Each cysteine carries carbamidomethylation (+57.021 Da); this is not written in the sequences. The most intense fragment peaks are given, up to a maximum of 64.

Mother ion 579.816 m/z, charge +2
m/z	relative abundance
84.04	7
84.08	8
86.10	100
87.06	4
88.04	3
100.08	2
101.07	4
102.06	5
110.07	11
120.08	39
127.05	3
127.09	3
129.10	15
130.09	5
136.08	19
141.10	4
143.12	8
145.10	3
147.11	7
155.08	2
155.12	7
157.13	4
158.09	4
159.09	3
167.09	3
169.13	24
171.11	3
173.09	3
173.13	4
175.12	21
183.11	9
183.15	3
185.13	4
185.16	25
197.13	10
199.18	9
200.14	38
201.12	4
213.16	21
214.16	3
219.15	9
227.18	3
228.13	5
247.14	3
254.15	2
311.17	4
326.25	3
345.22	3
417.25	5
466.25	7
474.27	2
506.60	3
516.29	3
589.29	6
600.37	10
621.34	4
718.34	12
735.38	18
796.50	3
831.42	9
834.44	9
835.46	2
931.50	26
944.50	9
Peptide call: NLPVNFEVAR
Estimated probability: 99%
PTMs: none
Chemical formula: C52H83N15O15
Calculated mass: 1157.6193 Da
Intensity explained: 55%
Bond coverage: 7 of 9
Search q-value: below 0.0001
Source protein: Double-stranded RNA-binding protein Staufen homolog 1 (STAU1, O95793)
Neutral mass: 1157.617 Da
Fragment ions:
* 175.12 = y1
* 345.22 = y3
* 474.27 = y4
* 621.34 = y5
* 311.17 = y5++
* 735.38 = y6
* 834.44 = y7
* 931.50 = y8
* 228.13 = b2
* 158.09 = y1-NH3
* 87.06 = a1
* 200.14 = a2
* 143.12 = VA-CO internal
* 169.13 = PV-CO internal
* 171.11 = VA internal
* 197.13 = PV internal
* 84.04 = Imm-E-H2O
* 86.10 = Imm-L/I
* 102.06 = Imm-E
* 120.08 = Imm-F

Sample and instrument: Organism of origin: Homo sapiens. Sample details: strain: UM-UC-3; material: cultured cells; genotype: empty vector control; health: urothelial carcinoma; medium: DMEM GlutaMAX with 10% fetal calf serum. The proteins were cleaved with trypsin. Fragmentation was carried out by HCD, with Q Exactive as the instrument.